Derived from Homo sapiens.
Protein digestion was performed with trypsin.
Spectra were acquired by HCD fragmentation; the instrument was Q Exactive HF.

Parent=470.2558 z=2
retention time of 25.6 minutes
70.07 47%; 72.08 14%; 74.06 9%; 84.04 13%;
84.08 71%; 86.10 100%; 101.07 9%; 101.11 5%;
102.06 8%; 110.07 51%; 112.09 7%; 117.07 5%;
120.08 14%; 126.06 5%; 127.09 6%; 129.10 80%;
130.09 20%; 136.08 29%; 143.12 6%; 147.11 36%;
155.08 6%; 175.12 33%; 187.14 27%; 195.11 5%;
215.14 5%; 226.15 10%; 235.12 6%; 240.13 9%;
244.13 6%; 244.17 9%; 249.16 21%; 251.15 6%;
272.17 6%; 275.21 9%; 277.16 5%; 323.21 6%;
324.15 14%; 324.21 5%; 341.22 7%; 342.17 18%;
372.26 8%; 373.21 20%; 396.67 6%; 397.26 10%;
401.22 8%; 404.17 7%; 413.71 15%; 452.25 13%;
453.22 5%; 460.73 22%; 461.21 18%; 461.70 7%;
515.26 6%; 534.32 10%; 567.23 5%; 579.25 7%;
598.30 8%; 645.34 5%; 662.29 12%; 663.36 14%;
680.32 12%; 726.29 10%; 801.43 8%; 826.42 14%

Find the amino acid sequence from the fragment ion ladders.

Since the precursor at m/z 470.2558 has charge 2+, its neutral mass is 938.497 Da.

y ladder, read from the C-terminal end, beginning with water plus a proton (19.018):
y1 147.11: +128.09 = K
y3 397.26: +250.15 = a gap, perhaps H + L/I
y4 534.32: +137.06 = H
y5 663.36: +129.04 = E
y6 826.42: +163.06 = Y
Mass difference, last y ion to MH+: 113.08 = L/I

The b series is read from the N-terminus and starts from a proton (1.007):
b2 277.16: +276.15 = a gap, perhaps L/I + Y
b? 680.32: +403.16 = an unresolved gap
From the end of the b ladder to the whole peptide (MH+, less water): 241.17 = a gap, perhaps K + L/I

Between the cleavages of b 680.32 and y 397.26, by the precursor mass: 137.07 = H
Between the cleavages of b 680.32 and y 147.11, by the precursor mass: 113.08 = L/I

Matched peptide: IYEHHIK. Calculated mass: 938.497 Da. The steps do not tell L from I, so the letters chosen there are not shown by the ladders.

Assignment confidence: firm
Explained peaks:
86.10	imm. L/I
129.10	y1-H2O
84.08	imm. K-NH3
110.07	imm. H
147.11	y1
136.08	imm. Y
249.16	a2
130.09	y1-NH3
413.71	y6++
663.36	y5
826.42	y6
84.04	imm. E-H2O
680.32	b5
397.26	y3
534.32	y4
102.06	imm. E
404.17	int. EHH
277.16	b2
101.11	imm. K
567.23	int. YEHH
645.34	y5-H2O